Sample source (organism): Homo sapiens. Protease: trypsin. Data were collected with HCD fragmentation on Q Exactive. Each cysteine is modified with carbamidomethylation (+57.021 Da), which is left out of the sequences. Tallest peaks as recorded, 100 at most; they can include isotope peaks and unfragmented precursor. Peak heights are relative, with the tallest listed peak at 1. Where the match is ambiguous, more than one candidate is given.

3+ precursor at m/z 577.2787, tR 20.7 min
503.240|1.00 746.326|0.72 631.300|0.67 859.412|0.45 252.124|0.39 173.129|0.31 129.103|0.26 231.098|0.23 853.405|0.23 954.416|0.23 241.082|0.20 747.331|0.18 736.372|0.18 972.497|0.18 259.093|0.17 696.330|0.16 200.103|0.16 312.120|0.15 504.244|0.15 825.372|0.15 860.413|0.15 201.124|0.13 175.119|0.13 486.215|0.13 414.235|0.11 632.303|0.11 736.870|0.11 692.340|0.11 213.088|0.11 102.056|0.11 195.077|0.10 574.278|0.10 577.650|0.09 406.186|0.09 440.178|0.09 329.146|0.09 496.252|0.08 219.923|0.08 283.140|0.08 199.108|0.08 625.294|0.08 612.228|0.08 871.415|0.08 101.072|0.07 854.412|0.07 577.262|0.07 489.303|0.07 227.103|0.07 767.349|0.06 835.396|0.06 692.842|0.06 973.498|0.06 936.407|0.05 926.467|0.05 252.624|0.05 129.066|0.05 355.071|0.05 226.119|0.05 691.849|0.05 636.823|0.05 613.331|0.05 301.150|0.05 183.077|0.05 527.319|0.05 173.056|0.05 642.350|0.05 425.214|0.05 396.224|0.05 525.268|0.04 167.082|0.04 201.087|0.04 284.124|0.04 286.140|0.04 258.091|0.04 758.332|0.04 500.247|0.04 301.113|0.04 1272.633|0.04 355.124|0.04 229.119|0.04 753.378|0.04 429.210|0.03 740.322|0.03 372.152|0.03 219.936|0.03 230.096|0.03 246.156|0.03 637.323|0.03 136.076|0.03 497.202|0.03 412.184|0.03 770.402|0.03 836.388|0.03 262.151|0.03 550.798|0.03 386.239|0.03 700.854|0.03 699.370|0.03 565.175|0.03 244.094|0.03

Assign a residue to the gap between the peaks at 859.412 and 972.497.
Gap: 113.085 | Match: leucine or isoleucine (L/I) | Residue mass: 113.084

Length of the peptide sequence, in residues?
16 residues.

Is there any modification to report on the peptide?
No modifications to list.

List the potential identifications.
- EEAQGDKIIDGAPCAR - 99%

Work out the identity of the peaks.
imm Q = 101.07, a1 = 102.06, internal GA = 129.07, internal GD = 173.06, y1 = 175.12, internal EA-H2O = 183.08, internal AQ = 200.10, internal EA = 201.09, internal ID-CO = 201.12, internal GAP = 226.12, internal ID = 229.12, internal PC-CO = 230.10, a2 = 231.10, b2-H2O = 241.08, internal DGA = 244.09, y2 = 246.16, y4 2+ = 252.12, y4 2+ isotope = 252.62, internal PC = 258.09, b2 = 259.09, internal IDG = 286.14, internal QGD = 301.11, internal GDK = 301.15, b3-H2O = 312.12, internal EAQ = 329.15, internal AQGD = 372.15, y3 = 406.19, internal GDKI = 414.24, internal QGDK = 429.21, b4-H2O = 440.18, y4-NH3 = 486.22, b5-H2O = 497.20, y4 = 503.24, y4 isotope = 504.24, y10 2+ = 550.80, y5 = 574.28, b6-H2O = 612.23, y6 = 631.30, y6 isotope = 632.30, y12 2+ = 636.82, y12 2+ isotope = 637.32, y13-H2O 2+ = 691.85, y13-NH3 2+ = 692.34, y13-NH3 2+ isotope = 692.84, y13 2+ = 700.85, y14 2+ = 736.37, y14 2+ isotope = 736.87, b7-H2O = 740.32, y7 = 746.33, y7 isotope = 747.33, b7 = 758.33, b8-H2O = 853.41, b8-H2O isotope = 854.41, y8 = 859.41, y8 isotope = 860.41, b8 = 871.42, y9 = 972.50, y9 isotope = 973.50, y12 = 1272.63

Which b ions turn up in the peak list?
b2, b7 and b8.

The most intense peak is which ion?
m/z 503.240 represents y4, namely the last 4 residues (PCAR), charge 1+.

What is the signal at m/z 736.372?
The ion at m/z 736.372 is y14 2+, corresponding to the last 14 residues (AQGDKIIDGAPCAR), charge 2+.

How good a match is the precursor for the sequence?
The mass error is +2.4 ppm, as the calculated m/z is 577.2773.